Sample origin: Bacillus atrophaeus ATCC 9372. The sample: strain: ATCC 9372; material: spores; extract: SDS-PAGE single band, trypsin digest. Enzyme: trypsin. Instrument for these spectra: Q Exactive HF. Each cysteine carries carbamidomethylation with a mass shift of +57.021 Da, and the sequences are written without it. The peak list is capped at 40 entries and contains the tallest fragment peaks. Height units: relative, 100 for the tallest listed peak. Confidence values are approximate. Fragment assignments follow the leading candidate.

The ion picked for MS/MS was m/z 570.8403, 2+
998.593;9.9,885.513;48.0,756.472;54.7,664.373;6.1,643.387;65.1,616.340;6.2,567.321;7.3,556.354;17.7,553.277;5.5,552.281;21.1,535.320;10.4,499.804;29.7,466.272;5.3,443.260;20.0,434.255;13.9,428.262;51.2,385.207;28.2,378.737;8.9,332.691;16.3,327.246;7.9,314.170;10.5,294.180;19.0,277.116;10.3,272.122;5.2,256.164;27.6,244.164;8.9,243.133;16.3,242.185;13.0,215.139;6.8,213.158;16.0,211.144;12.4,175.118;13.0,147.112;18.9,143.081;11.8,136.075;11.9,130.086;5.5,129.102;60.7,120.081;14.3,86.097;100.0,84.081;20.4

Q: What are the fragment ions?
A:
175.118,y1 +R
428.262,y4 +PGV
556.354,y5 +K
643.387,y6 +S
756.472,y7 +L
378.737,y7++
885.513,y8 +E
443.260,y8++
998.593,y9 +I
499.804,y9++
535.320,y10++ +A
143.081,b2 +AA
256.164,b3 +I
385.207,b4 +E
434.255,b9++
215.139,int IE-CO
243.133,int IE
314.170,int AIE
84.081,imm(K-NH3)
86.097,imm(L/I)

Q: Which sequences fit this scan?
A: AAIELSKPGVR - confident

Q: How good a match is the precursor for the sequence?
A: Calc. m/z 570.8404, error -0.2 ppm.

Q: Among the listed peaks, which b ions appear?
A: b2, b3, b4 and b9.

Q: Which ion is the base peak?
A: m/z 86.097, ion imm(L/I), the immonium ion of leucine or isoleucine.